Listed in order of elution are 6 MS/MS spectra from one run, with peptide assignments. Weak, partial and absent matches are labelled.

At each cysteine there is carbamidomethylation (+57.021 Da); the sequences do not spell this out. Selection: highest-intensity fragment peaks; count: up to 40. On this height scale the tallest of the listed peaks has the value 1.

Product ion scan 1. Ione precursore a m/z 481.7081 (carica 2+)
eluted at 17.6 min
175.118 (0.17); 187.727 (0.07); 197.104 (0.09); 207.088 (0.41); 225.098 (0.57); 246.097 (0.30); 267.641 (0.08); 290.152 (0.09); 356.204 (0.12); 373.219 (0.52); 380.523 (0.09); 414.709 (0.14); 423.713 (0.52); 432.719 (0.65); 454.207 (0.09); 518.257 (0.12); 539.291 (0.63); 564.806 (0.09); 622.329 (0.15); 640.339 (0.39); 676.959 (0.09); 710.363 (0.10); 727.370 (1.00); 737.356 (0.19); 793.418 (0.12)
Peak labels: 175.118 [y1]; 197.104 [a2]; 207.088 [b2-H2O]; 225.098 [b2]; 373.219 [y3]; 432.719 [parent-H3PO4++]; 539.291 [y5-H3PO4]; 640.339 [y6-H3PO4]; 727.370 [y7-H3PO4]
Proposed sequence: HSTPS(+79.97)PTR, fairly high, 95%
Organism: Homo sapiens

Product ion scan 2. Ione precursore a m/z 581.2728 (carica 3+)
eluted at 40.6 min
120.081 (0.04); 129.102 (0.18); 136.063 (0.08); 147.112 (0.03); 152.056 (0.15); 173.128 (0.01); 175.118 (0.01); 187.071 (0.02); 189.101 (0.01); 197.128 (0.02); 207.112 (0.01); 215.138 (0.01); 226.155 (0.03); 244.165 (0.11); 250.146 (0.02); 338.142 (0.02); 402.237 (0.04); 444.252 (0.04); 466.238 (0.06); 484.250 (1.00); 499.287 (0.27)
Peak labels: 120.081 [immonium F]; 129.102 [y1-H2O]; 147.112 [y1]; 250.146 [b5++]; 402.237 [y4]; 499.287 [b5]
Proposed sequence: LKGEATVS(+79.97)FDDPPSAK, low, 40%; else LKGEAT(+79.97)VSFDDPPSAK, very low, 20%
The peaks do not settle the modification site.

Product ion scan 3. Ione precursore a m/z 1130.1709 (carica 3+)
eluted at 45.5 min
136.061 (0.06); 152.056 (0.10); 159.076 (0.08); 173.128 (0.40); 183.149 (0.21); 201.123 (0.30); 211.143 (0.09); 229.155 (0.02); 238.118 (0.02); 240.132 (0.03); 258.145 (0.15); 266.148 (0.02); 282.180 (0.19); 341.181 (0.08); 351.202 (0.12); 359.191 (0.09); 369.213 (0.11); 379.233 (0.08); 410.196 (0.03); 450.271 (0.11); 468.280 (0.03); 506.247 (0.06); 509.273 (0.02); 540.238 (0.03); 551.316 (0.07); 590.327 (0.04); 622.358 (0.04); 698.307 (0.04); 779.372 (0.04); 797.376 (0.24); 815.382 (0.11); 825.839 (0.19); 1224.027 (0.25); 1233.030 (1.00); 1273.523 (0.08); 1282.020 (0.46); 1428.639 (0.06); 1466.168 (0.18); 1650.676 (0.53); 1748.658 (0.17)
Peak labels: 159.076 [int. GT]; 173.128 [a2]; 183.149 [int. PI-CO]; 201.123 [b2]; 211.143 [int. PI]; 240.132 [b3-H2O]; 258.145 [b3]; 282.180 [int. PIA]; 341.181 [b4-H2O]; 359.191 [b4]; 369.213 [int. GTPI]; 468.280 [int. PIASV]; 506.247 [y4]; 551.316 [b6-H2O]; 622.358 [b7-H2O]; 825.839 [y15-H3PO4++]; 1233.030 [y24-H3PO4++]; 1282.020 [y24++]; 1650.676 [y15-H3PO4]; 1748.658 [y15]
Proposed sequence: TVGTPIASVPGSTNTGTVPGSEKDSDS(+79.97)METEEK, very low, 30%; else TVGTPIASVPGSTNTGTVPGSEKDS(+79.97)DSMETEEK, very low, 20%; else TVGTPIASVPGSTNTGTVPGS(+79.97)EKDSDSMETEEK, very low, 10%
The peaks do not settle the modification site.

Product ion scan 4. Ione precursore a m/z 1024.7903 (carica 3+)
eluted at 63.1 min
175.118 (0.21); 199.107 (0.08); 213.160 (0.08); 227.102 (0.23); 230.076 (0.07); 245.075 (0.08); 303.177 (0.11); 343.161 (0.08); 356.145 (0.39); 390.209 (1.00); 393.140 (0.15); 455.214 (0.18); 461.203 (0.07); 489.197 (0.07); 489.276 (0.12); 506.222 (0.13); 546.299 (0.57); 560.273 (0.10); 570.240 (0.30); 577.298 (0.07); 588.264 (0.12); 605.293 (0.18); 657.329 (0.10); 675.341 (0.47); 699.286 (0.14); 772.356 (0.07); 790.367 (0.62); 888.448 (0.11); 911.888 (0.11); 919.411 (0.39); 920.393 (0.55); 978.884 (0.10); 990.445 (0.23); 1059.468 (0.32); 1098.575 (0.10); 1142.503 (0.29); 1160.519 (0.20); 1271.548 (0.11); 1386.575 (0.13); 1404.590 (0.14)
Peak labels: 175.118 [y1]; 199.107 [int. PE-CO]; 213.160 [b2]; 227.102 [int. PE]; 230.076 [int. DN]; 245.075 [int. DE]; 303.177 [y2]; 343.161 [int. LDN]; 356.145 [int. PEE]; 390.209 [y3]; 393.140 [int. DNY]; 455.214 [int. PEEV]; 489.276 [y4]; 506.222 [int. LDNY]; 546.299 [y5]; 570.240 [int. PEEVD]; 577.298 [a5]; 588.264 [b5-NH3]; 605.293 [b5]; 657.329 [y6-H2O]; 675.341 [y6]; 699.286 [int. PEEVDE]; 772.356 [y7-H2O]; 790.367 [y7]; 888.448 [b8-H2O]; 919.411 [y8]; 978.884 [y17++]; 990.445 [y9]; 1059.468 [y10-H3PO4]; 1098.575 [b10-H2O]; 1160.519 [y11-H3PO4]; 1404.590 [y13-H3PO4]
Proposed sequence: VLDNYLTSPLPEEVDETS(+79.97)AEDEGVSQR, fairly high, 95%
Organism: Homo sapiens

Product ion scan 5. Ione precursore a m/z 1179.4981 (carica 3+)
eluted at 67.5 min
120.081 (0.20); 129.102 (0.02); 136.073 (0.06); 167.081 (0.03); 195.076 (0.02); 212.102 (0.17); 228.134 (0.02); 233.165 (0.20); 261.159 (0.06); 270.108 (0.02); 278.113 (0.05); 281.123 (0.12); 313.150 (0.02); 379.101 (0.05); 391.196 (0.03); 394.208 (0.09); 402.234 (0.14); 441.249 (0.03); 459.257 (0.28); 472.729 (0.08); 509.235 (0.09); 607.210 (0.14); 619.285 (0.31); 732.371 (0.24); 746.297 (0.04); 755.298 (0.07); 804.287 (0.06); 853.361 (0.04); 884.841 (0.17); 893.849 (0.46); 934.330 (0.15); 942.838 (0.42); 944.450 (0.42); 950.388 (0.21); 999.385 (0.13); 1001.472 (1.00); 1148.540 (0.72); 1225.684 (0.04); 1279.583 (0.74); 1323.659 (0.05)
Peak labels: 120.081 [immonium F]; 129.102 [y1-H2O]; 212.102 [int. PN]; 228.134 [int. NI]; 233.165 [a2]; 261.159 [b2]; 270.108 [int. GPD]; 278.113 [int. YN]; 313.150 [int. GPGT]; 391.196 [int. YNI]; 402.234 [y4]; 441.249 [y5-H2O]; 459.257 [y5]; 472.729 [y9++]; 619.285 [y6]; 732.371 [y7]; 944.450 [y9]; 1001.472 [y10]; 1148.540 [y11]; 1279.583 [y12]
Proposed sequence: LFPNSLDQTDMHGDS(+79.97)EYNIMFGPDICGPGTK, very low, 35%; else LFPNS(+79.97)LDQTDMHGDSEYNIMFGPDICGPGTK, very low, 30%; else LFPNSLDQT(+79.97)DMHGDSEYNIMFGPDICGPGTK, very low, 15%; else LFPNSLDQTDMHGDSEY(+79.97)NIMFGPDICGPGTK, very low, 5%
The peaks do not settle the modification site.
Organism: Homo sapiens

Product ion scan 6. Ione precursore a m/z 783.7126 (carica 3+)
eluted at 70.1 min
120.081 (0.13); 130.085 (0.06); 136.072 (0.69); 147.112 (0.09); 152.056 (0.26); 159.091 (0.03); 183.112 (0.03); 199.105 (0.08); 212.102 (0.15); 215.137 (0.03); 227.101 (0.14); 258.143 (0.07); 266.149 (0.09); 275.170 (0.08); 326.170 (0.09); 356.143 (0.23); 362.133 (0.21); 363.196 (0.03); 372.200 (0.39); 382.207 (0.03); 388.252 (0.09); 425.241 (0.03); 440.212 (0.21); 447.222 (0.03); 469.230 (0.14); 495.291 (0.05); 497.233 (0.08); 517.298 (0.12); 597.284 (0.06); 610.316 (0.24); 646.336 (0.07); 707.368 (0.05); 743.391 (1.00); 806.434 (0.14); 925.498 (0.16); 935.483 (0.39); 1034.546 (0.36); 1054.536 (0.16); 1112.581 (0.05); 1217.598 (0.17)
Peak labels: 130.085 [y1-NH3]; 147.112 [y1]; 199.105 [int. PE-CO]; 212.102 [int. GPG]; 227.101 [int. PE]; 258.143 [y2-NH3]; 275.170 [y2]; 326.170 [int. LDP]; 356.143 [int. PEE]; 363.196 [y6-H2O++]; 372.200 [y6++]; 382.207 [b5]; 388.252 [y3]; 440.212 [int. PGGLD]; 469.230 [int. LPEE]; 495.291 [b6]; 517.298 [y4]; 597.284 [int. PEELQ]; 610.316 [b7]; 646.336 [y5]; 707.368 [b8]; 743.391 [y6]; 806.434 [b9]; 925.498 [y8-H3PO4]; 935.483 [b10]; 1034.546 [b11]; 1054.536 [y9-H3PO4]; 1217.598 [y10-H3PO4]
Proposed sequence: LGPGGLDPVEVYES(+79.97)LPEELQK, high, 99%
Organism: Homo sapiens

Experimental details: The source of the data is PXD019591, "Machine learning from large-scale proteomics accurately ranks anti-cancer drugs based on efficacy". Sample origin: Homo sapiens. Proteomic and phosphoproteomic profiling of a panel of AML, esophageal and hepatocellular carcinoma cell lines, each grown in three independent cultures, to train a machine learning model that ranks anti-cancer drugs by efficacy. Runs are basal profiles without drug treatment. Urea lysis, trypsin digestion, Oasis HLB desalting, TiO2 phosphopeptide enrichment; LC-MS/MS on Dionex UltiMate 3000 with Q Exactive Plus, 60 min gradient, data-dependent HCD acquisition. Sample conditions: material: cancer cell line. The digestion used trypsin. Instrument used: Q Exactive Plus.